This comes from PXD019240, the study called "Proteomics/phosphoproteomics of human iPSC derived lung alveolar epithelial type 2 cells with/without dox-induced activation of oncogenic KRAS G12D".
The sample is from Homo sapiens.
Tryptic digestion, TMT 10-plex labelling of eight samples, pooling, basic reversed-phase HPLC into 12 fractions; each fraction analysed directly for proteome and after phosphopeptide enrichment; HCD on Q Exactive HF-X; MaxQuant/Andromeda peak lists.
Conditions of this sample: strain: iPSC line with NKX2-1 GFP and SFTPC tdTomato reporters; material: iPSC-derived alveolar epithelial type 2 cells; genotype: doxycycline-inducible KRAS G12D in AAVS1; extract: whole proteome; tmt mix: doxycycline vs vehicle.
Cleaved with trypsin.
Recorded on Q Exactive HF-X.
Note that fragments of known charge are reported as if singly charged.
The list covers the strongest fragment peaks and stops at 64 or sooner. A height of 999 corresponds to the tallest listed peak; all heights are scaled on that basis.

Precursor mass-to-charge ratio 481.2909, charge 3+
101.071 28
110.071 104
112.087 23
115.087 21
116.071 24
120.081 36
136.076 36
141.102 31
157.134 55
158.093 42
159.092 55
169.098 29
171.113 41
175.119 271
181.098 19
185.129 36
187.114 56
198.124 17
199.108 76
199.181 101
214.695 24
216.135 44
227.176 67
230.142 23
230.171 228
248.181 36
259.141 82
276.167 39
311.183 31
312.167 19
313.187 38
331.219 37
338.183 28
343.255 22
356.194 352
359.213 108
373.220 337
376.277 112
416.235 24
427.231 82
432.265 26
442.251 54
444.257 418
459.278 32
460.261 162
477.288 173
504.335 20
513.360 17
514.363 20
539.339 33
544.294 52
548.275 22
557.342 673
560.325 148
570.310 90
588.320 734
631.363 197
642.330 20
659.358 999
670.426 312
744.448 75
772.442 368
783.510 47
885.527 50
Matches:
1. [TMT6plex]-ETQALILAPTR [99%]
Mods: a TMT 6/10/11-plex tag on the N-terminus | Formula: C61[13C]4H113N16[15N]O19 | Mass error: +0.4 ppm | Share of listed intensity explained: 86% | Bonds covered: 10 of 10 | Source protein: Eukaryotic initiation factor 4A-III (EIF4A3, P38919) | Order taken from the database: none
Peak identities: 101.071 -> imm. Q, 112.087 -> imm. R-NH3, 141.102 -> AP-CO internal, 157.134 -> AL-CO internal, 158.093 -> y1-NH3+, 169.098 -> AP internal, 171.113 -> PT-CO internal, 175.119 -> y1+, 181.098 -> PT-H2O internal, 185.129 -> AL internal, 187.114 -> y3++, 199.108 -> PT internal, 199.181 -> LI-CO internal, 227.176 -> LI internal, 230.171 -> tag ion, 259.141 -> y2-NH3+, 276.167 -> y2+, 313.187 -> QAL internal, 331.219 -> a1+, 356.194 -> y3-NH3+, 359.213 -> b1+, 373.220 -> y3+, 427.231 -> y4-NH3+, 432.265 -> a2+, 442.251 -> b2-H2O+, 444.257 -> y4+, 460.261 -> b2+, 557.342 -> y5+, 560.325 -> a3+, 570.310 -> b3-H2O+, 588.320 -> b3+, 631.363 -> a4+, 642.330 -> b4-NH3+, 659.358 -> b4+, 670.426 -> y6+, 744.448 -> a5+, 772.442 -> b5+, 783.510 -> y7+, 885.527 -> b6+